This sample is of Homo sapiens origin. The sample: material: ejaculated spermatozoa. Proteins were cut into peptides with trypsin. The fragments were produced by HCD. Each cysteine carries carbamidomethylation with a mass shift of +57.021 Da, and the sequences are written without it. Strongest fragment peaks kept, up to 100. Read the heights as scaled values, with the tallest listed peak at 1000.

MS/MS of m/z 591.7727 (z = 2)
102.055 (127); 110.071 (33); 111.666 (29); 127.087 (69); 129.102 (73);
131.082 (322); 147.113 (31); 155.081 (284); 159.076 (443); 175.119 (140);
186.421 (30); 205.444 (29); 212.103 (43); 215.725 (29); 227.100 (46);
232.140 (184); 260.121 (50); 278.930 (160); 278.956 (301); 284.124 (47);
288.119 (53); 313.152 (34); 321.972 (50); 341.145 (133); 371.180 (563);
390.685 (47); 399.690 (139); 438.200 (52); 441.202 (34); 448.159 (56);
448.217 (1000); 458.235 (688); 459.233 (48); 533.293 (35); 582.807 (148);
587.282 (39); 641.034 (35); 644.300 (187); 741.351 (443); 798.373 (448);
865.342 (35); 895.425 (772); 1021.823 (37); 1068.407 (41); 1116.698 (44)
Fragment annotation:
175.119,y1
232.140,y2
458.235,y4
587.282,y5
644.300,y6
741.351,y7
371.180,y7++
798.373,y8
399.690,y8++
895.425,y9
448.217,y9++
159.076,b2
288.119,b3
390.685,y8-H2O++
131.082,a2
260.121,a3
127.087,PG-CO internal
155.081,PG internal
212.103,GPG internal
227.100,EP internal
284.124,EPG internal
341.145,GPGE internal
438.200,PGPGE internal
102.055,imm E
Best match: SAEPGPGEPEGR
Certainty: confident, 99%
Precursor error: -0.4 ppm; Observed mass: 1181.531 Da; Residues the ladder does not order: S1-A2, P9-E10